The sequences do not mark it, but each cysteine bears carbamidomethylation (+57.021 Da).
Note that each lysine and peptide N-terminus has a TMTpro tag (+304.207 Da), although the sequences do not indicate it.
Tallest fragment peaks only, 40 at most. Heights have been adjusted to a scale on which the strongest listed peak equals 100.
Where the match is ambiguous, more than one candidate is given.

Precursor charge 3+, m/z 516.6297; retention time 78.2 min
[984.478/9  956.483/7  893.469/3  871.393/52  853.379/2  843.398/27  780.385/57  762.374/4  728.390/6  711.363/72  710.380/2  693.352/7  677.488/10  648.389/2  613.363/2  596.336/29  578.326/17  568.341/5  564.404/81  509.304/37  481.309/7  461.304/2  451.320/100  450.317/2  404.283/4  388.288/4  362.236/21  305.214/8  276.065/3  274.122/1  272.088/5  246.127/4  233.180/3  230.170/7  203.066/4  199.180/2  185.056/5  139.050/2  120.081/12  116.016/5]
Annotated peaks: 451.320 [y1], 564.404 [y2], 677.488 [y3], 362.236 [b1], 509.304 [b2], 596.336 [b3], 711.363 [b4], 871.393 [b5], 984.478 [b6], 578.326 [b3-H2O], 693.352 [b4-H2O], 853.379 [b5-H2O], 481.309 [a2], 568.341 [a3], 843.398 [a5], 956.483 [a6], 185.056 [int. SD-H2O], 203.066 [int. SD], 246.127 [int. CL-CO], 274.122 [int. CL], 276.065 [int. DC], 120.081 [immonium F], 305.214 [cleaved tag]
First choice: GFSDCLLK
Assignment confidence: 0.99
Chemical formula: C57[13C]14H116N12[15N]4O19S
Calculated monoisotopic mass: 1546.8674 Da
Mass error: -0.1 ppm
Explained intensity: 82%
From protein: Neuritin (Nrn1, O08957)
Stretches of unproven order: none

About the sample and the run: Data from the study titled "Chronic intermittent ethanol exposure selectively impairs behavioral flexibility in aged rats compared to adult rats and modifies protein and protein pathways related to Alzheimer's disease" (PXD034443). The sample comes from Rattus norvegicus. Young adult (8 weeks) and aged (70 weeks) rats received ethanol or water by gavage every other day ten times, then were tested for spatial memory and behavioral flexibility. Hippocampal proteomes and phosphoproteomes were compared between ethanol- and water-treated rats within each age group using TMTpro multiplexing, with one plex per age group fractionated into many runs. Conditions of this sample: material: hippocampus; time: young adult (8 weeks old at start); tmt mix: ethanol gavage and water gavage rats; fraction: 9. The protease here was trypsin. Acquired on Q Exactive HF.